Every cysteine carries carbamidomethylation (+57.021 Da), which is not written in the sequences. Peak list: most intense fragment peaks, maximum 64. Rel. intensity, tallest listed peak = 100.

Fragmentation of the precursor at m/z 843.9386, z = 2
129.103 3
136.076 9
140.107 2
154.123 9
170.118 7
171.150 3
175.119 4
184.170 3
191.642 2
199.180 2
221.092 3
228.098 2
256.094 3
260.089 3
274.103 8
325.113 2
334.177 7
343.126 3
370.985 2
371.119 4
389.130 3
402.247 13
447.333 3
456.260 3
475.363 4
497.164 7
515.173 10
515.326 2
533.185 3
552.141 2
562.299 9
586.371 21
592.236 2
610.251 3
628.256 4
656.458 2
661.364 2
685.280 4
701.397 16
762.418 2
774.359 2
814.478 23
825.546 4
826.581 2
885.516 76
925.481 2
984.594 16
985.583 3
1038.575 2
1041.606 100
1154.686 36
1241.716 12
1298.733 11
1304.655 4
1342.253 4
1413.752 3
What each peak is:
- 175.12: y1 +R
- 402.25: y4 +GAV
- 515.33: y5 +I
- 586.37: y6 +A
- 701.40: y7 +D
- 814.48: y8 +I
- 885.52: y9 +A
- 984.59: y10 +V
- 1041.61: y11 +G
- 1154.69: y12 +L
- 1241.72: y13 +S
- 1298.73: y14 +G
- 1413.75: y15 +D
- 274.10: b3 +N[Deamidated]GT
- 389.13: b4 +D
- 533.19: b6 +GS
- 256.09: b3-18
- 371.12: b4-18
- 515.17: b6-18
- 628.26: b7-18
- 685.28: b8-18
- 260.09: internal-DGS
Leading candidate: N[Deamidated]GTDGSLGVAIDAIGAVR
Estimated probability: 0.98
Chemical formula: C70H119N21O27 | Explained intensity: 75% | Bonds covered: 13 of 17 | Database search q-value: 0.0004 | Protein: Phospho-2-dehydro-3-deoxyheptonate aldolase (BJF96_g4741, A0A2J8FQD2) | Residues: 201-218 | Taxon: Verticillium dahliae | Order not shown by the fragments: N1-T3, G15-V17

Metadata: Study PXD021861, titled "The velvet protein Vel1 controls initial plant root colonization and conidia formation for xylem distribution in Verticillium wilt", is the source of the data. Organism of origin: Verticillium dahliae JR2. Experimental condition: strain: JR2; material: mycelium; medium: potato dextrose medium; time: 72 h growth; extract: GFP-Trap affinity pull-down. Protease for the digest: trypsin. Run on Q Exactive HF. The peak lists were processed by MaxQuant, which moves fragments of known charge to their 1+ m/z.